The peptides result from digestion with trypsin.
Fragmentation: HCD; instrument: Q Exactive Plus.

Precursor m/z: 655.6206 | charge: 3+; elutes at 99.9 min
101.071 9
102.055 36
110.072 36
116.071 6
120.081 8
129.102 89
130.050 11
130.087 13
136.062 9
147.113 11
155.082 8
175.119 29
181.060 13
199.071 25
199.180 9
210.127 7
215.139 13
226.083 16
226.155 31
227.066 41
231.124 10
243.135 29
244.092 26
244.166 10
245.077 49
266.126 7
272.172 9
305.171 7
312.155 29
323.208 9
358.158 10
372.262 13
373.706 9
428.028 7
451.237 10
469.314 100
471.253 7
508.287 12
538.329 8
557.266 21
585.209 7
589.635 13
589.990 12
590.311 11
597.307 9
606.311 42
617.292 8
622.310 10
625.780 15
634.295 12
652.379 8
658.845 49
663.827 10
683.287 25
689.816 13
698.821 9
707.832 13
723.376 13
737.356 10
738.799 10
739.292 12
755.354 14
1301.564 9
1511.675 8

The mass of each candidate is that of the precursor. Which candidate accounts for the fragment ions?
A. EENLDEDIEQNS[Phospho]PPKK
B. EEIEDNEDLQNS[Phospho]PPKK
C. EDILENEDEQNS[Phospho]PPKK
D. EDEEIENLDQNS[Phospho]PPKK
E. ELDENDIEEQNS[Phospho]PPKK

EDILENEDEQNS[Phospho]PPKK, option C. Matched b and y ions: 3 for A, 3 for B, 7 for C, 4 for D and 5 for E.

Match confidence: 0.98
Assigned peaks: [(101.071, "Imm-Q"), (102.055, "a1"), (129.102, "y1-H2O"), (130.087, "y1-NH3"), (147.113, "y1"), (227.066, "b2-H2O"), (245.077, "b2"), (323.208, "internal-PPK"), (358.158, "b3"), (372.262, "y3"), (469.314, "y4"), (471.253, "b4"), (538.329, "y5-H3PO4"), (634.295, "y11-H3PO4^2"), (652.379, "y6-H3PO4"), (683.287, "y11^2"), (698.821, "y12-H3PO4^2"), (738.799, "y12-H2O^2"), (739.292, "y12-NH3^2"), (755.354, "y13-H3PO4^2")]